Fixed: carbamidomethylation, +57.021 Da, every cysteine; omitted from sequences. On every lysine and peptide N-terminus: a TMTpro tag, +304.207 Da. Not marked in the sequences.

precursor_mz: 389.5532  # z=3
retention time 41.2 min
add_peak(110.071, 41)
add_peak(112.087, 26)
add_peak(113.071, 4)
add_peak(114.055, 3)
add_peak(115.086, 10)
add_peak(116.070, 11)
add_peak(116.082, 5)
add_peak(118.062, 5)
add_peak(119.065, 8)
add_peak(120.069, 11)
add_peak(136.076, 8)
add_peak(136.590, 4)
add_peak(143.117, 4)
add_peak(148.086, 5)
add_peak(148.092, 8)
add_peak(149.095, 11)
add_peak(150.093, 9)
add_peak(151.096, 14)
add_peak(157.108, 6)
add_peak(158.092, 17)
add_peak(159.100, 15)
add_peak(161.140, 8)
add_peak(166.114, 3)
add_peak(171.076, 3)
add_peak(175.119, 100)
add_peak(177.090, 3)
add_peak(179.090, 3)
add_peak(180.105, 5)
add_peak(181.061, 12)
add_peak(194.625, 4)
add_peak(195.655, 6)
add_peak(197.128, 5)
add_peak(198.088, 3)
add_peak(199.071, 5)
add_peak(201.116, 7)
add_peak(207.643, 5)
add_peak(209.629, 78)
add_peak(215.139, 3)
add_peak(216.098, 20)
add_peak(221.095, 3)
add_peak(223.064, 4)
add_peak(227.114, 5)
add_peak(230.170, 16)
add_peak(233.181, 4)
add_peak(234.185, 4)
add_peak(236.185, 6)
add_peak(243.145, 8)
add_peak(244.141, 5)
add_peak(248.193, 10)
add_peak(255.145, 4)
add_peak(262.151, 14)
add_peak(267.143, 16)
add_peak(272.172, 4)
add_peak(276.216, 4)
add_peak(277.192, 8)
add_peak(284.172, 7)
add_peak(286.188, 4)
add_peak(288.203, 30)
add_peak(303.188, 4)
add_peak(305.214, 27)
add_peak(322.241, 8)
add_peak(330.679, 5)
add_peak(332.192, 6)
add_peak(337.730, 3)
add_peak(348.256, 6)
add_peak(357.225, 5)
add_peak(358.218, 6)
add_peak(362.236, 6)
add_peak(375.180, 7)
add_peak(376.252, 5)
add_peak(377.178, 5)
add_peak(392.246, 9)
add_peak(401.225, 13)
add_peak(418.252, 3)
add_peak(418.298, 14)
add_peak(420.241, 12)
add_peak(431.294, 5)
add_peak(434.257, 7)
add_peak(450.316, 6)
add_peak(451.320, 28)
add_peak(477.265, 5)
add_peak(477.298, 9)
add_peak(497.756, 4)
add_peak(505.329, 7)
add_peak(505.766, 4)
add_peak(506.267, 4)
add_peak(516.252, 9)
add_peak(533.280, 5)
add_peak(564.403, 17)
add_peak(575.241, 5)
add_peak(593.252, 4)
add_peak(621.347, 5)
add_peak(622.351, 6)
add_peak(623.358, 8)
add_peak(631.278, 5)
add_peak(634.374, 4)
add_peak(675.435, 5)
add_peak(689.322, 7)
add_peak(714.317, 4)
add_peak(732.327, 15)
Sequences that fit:
1. ITDDSRR (firm)
Mods: only the fixed ones
Precursor mass error: +0.2 ppm
Backbone bonds with an ion: 5 of 6
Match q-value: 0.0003
Protein's organism: Homo sapiens
Residues whose order the peaks leave open: T2-D3
Labelled peaks: 112.09: imm. R-NH3, 157.11: y(1)-H2O, 158.09: y(1)-NH3, 166.11: y(2) 2+, 175.12: y(1), 201.12: y(3)-NH3 2+, 209.63: y(3) 2+, 267.14: y(4) 2+, 305.21: tag ion, 375.18: y(6) 2+, 401.23: y(3)-NH3, 418.25: y(3), 418.30: b(1), 516.25: y(4)-NH3, 533.28: y(4), 631.28: y(5)-NH3, 634.37: b(3), 732.33: y(6)-NH3

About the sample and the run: Sample origin: Homo sapiens. The study asks how a gain-of-function mutation in the ubiquitin ligase adaptor KLHL24 causes heart failure. It compares patient-derived induced pluripotent stem cell cardiomyocytes carrying the mutation with gene-repaired isogenic controls by TMT proteomics, and patient left ventricle tissue with control tissue by label-free proteomics. The peptides result from digestion with trypsin. Recorded with HCD fragmentation (instrument: Orbitrap Exploris 480).